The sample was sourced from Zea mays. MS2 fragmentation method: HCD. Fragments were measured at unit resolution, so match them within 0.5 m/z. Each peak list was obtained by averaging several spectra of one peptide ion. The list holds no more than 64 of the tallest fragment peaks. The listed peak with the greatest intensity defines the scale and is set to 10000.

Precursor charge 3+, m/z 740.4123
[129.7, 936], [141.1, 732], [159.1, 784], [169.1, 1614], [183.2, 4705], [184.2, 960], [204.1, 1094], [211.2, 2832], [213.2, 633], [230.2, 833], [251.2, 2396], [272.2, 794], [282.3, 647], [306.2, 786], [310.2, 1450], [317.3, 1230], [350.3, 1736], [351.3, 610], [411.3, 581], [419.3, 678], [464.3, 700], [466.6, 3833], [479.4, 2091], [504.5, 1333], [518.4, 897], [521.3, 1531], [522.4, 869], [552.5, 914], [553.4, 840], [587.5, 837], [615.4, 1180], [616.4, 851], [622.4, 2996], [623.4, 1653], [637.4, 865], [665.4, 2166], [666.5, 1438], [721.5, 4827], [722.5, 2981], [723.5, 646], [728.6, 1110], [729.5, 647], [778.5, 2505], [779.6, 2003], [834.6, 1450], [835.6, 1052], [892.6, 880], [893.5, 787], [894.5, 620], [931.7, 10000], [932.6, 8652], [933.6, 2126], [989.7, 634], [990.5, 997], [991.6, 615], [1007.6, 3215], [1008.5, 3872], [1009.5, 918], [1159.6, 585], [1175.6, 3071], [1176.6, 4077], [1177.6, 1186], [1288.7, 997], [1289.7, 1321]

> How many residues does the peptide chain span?
20 amino acid residues.

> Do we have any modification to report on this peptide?
Modifications to report: none.

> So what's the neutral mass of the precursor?
Result 2218.215 Da; calc: (m/z − 1.00728) × 3.

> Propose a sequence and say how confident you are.
1. LHVEWINDPAIPIVTGFLGK [99%]

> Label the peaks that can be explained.
931.7 y9, 721.5 y7, 1008.5 b18^2, 466.6 y9^2, 1007.6 b8, 1175.6 b10, 622.4 y6, 778.5 b6, 251.2 b2, 665.4 b5, 479.4 b4, 350.3 b3, 521.3 y5, 834.6 y8, 504.5 b8^2, 317.3 y3, 204.1 y2, 990.5 b8-NH3, 1288.7 b11, 892.6 b7, 637.4 a5, 159.1 imm W, 464.3 y4, 989.7 b8-H2O, 991.6 b8-NH3 13C

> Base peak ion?
The annotation at m/z 931.7 is y9, which stands for the last 9 residues (PIVTGFLGK), charge 1+.